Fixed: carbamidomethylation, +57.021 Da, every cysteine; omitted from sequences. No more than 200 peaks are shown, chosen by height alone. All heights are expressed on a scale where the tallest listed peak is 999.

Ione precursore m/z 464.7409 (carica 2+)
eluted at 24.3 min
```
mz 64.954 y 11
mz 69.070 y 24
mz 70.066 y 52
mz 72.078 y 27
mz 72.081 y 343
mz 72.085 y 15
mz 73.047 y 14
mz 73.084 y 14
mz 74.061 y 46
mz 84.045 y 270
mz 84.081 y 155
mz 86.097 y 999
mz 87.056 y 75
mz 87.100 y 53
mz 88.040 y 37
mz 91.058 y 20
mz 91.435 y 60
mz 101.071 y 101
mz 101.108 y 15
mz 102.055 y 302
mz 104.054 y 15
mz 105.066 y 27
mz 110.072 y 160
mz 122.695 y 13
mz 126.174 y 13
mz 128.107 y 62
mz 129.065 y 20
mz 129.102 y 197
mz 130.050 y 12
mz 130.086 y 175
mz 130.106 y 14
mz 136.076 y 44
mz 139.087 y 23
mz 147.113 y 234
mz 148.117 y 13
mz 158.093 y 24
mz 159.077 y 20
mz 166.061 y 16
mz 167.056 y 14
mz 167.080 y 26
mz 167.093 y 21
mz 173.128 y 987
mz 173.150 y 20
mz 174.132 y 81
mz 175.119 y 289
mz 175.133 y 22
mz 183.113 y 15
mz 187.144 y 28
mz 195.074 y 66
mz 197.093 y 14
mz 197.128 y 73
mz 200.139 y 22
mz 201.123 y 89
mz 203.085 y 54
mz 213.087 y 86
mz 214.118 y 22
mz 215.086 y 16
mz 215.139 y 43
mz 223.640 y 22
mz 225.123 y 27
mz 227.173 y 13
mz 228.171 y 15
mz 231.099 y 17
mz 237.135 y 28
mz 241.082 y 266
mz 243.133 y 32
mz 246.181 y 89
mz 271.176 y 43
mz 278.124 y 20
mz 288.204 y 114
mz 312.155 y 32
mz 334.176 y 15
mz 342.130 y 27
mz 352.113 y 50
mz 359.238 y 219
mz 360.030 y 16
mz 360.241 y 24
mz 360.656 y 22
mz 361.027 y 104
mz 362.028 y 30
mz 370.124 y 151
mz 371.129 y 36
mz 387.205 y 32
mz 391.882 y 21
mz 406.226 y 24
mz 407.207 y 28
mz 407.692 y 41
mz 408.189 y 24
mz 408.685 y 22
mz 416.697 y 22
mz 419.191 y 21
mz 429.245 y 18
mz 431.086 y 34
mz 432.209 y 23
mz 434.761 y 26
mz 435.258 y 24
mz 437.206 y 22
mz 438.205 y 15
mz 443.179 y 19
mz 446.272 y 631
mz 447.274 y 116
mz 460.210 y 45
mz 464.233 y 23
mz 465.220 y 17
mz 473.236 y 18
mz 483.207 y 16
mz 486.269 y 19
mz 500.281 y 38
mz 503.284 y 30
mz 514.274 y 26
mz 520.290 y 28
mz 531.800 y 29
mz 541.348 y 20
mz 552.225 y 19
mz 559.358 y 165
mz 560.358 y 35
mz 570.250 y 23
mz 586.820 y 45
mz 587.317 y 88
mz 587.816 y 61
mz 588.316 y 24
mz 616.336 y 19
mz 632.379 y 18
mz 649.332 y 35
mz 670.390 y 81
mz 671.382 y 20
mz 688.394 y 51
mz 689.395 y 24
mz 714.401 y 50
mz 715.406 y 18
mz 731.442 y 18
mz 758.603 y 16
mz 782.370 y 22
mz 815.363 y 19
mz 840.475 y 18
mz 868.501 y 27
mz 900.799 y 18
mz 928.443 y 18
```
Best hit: [Gln->pyro-Glu]-QEEIASLR (fairly high, 90%) / [Gln->pyro-Glu]-QEEISALR (very low, 5%)
Two adjacent residues could be the other way round.
PTMs: cyclisation to pyroglutamate on the N-terminus
Calculated mass: 927.4662 Da
Precursor error: +1.2 ppm
Explained intensity: 42%
Backbone bonds with an ion: 5 of 7
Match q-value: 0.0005
From protein: Multicilin (Mcidas, Q3UZ45)
Species: Mus musculus
Neutral mass: 927.467 Da
Order not fixed by the main ion series: Q1-E2, A5-S6
Fragment ions (first sequence): 175.119 y1, 288.204 y2, 446.272 y4, 223.640 y4(2+), 559.358 y5, 688.394 y6, 241.082 b2, 370.124 b3, 483.207 b4, 158.093 y1-NH3, 271.176 y2-NH3, 429.245 y4-NH3, 541.348 y5-H2O, 670.390 y6-H2O, 352.113 b3-H2O, 84.045 a1, 213.087 a2, 342.130 a3, 86.097 L/I immonium, 101.071 Q immonium, 102.055 E immonium, 87.100 L/I immonium iso1, 371.129 b3 iso1, 447.274 y4 iso1, 560.358 y5 iso1, 689.395 y6 iso1

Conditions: Sample origin: Mus musculus. Experimental condition: strain: B16F10; material: cells; genotype: stable expression of TurboID-MFN2; extract: streptavidin pull-down of biotinylated proteins. Protease used: trypsin. Precursors were fragmented using HCD; instrument: Q Exactive.